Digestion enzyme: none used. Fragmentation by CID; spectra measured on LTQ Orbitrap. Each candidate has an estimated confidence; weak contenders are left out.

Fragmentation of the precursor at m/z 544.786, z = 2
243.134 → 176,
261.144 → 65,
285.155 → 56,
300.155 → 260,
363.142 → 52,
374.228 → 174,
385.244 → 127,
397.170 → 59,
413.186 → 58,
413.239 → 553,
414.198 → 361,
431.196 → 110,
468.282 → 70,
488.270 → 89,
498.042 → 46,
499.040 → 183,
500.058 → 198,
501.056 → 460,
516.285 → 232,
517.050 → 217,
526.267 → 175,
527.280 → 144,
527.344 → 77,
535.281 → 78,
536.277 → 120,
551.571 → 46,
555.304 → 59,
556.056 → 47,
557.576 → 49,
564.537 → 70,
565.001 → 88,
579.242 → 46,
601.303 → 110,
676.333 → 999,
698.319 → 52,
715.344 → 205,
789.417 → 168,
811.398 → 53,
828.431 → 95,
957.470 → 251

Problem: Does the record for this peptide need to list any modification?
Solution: Negative.

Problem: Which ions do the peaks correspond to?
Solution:
- y(2)-H2O+, 243.13
- y(2)+, 261.14
- internal-GNI, 285.16
- b(3)+, 300.16
- y(3)+, 374.23
- a(4)+, 385.24
- b(4)+, 413.24
- internal-GNIE, 414.20
- y(4)+, 488.27
- b(5)-H2O+, 526.27
- y(5)-H2O+, 527.28
- precursor-NH3++, 536.28
- b(6)+, 601.30
- y(6)+, 676.33
- b(7)-NH3+, 698.32
- b(7)+, 715.34
- y(7)+, 789.42
- b(8)-NH3+, 811.40
- b(8)+, 828.43
- b(9)+, 957.47

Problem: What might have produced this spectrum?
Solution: GEIIMGNIEL
Probability correct: 99%